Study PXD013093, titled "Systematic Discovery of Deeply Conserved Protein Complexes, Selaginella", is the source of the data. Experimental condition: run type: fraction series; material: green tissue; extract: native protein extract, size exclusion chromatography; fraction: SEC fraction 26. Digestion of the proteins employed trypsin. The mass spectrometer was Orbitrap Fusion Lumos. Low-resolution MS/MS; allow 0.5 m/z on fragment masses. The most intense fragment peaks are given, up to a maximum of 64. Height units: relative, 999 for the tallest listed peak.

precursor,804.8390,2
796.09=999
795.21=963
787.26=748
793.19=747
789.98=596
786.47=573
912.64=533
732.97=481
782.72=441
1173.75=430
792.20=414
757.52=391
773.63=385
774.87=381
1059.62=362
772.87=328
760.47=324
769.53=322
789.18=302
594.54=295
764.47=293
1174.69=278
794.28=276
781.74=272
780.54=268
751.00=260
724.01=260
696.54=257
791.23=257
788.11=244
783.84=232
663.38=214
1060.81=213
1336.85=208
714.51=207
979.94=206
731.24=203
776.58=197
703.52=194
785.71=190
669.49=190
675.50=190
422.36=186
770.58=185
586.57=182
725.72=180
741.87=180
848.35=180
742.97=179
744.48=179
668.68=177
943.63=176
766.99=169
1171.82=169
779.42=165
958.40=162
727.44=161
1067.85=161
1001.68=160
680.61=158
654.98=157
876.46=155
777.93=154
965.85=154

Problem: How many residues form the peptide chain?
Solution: 14 amino acid residues.

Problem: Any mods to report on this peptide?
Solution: Yes. To be listed: oxidation on M9 and oxidation on M12.

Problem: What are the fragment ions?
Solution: 422.36 (y4) | 668.68 (y6 +M[Oxidation]V) | 912.64 (y8 +DE) | 1059.62 (y9 +F) | 1173.75 (y10 +N) | 1336.85 (y11 +Y) | 732.97 (y12^2 +Q) | 780.54 (y7-NH3) | 680.61 (b6-NH3) | 796.09 (precursor-H2O^2) | 1060.81 (y9 isotope) | 1174.69 (y10 isotope)

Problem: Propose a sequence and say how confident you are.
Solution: SGQYNFDEM[Oxidation]VAM[Oxidation]GK
Certainty: very strong, 99%

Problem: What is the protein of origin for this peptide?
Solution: Porphobilinogen deaminase, chloroplastic (SELMODRAFT_447969, D8T3U1), residues 322 to 335.

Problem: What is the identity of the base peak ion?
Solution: m/z 796.09 is assigned as precursor-H2O^2, that is, the whole peptide after loss of water.

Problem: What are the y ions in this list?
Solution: y4, y6, y8, y9, y10, y11 and y12.